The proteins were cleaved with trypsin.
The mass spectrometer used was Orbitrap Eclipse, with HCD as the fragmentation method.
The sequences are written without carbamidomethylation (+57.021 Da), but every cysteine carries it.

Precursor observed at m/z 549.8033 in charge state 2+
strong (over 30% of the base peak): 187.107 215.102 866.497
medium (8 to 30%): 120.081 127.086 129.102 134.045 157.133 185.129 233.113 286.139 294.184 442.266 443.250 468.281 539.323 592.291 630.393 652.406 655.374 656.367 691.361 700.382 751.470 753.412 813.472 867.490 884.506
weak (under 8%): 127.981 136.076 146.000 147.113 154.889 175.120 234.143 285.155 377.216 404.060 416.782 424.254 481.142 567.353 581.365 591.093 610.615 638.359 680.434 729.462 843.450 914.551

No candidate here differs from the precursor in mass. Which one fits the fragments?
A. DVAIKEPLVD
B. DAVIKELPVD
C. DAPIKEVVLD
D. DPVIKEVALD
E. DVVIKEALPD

Option: A; peptide: DVAIKEPLVD. b and y ion matches: 12 for A, 8 for B, 3 for C, 1 for D and 3 for E.

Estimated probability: 0.99
Matched peaks: 134.05 y1, 157.13 internal AI-CO, 185.13 internal AI, 187.11 a2, 215.10 b2, 233.11 y2, 286.14 b3, 377.22 b7(2+), 442.27 internal AIKE, 443.25 y4, 468.28 internal IKEP, 638.36 b6-H2O, 656.37 b6, 700.38 y6, 753.41 b7, 813.47 y7, 866.50 b8, 867.49 y8-NH3, 884.51 y8